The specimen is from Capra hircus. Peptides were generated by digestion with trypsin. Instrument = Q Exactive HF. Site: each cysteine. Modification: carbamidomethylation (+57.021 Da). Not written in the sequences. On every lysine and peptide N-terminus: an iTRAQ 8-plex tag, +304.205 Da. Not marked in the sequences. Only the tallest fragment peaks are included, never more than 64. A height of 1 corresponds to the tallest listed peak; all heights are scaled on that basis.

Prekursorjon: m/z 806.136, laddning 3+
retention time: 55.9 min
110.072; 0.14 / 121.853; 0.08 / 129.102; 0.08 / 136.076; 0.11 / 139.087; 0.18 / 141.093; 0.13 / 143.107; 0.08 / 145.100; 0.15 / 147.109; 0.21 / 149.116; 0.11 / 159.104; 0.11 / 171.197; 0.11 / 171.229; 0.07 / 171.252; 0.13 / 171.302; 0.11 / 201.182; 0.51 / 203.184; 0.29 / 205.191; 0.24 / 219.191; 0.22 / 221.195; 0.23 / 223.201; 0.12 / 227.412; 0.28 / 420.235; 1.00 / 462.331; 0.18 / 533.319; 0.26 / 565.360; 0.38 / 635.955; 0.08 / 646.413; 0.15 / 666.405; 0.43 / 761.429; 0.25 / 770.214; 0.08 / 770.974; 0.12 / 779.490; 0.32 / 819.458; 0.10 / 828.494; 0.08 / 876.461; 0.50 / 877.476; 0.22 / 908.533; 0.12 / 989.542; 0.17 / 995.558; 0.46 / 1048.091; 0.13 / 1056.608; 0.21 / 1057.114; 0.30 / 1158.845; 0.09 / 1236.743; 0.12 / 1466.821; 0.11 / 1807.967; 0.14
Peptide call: unidentified